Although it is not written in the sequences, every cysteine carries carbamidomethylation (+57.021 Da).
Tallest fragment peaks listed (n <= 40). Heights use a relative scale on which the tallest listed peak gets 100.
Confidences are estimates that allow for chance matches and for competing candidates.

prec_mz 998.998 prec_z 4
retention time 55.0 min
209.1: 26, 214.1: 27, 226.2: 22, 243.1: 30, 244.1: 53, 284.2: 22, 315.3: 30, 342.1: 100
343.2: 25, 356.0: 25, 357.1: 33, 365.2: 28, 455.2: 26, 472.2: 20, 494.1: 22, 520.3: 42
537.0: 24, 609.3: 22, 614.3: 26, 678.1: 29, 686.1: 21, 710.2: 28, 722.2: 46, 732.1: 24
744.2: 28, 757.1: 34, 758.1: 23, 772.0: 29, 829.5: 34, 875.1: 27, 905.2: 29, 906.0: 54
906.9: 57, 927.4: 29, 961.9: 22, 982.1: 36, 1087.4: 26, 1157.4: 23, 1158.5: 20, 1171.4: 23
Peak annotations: 520.3 (y4) | 772.0 (y14²⁺) | 214.1 (b2) | 472.2 (b8²⁺) | 537.0 (b9²⁺) | 722.2 (b12²⁺) | 906.9 (b24³⁺)
Leading candidate: VNEHQHTPEIEQALNEWQPGLGPITFSAHLVPM[Oxidation]TR - good
Modifications: oxidation on M33
Elemental formula: C177H270N50O54S
Calculated mass: 3991.9639 Da
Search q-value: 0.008
Protein match: N-acetyl-gamma-glutamyl-phosphate reductase (argC, P23715)
Residues the ladder does not order: V1-N2, E3-P8, I10-Q12, A13-L21, G22-I24, T25-V31, P32-R35

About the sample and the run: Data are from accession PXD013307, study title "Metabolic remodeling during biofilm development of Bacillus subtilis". The sample under study is from Bacillus subtilis subsp. subtilis NCIB 3610 = ATCC 6051 = DSM 10. Experimental condition: strain: NCIB 3610; material: pellicle biofilm cells; time: 28 h. The digesting enzyme was trypsin. Fragmented using HCD. Low-resolution MS/MS; allow 0.5 m/z on fragment masses.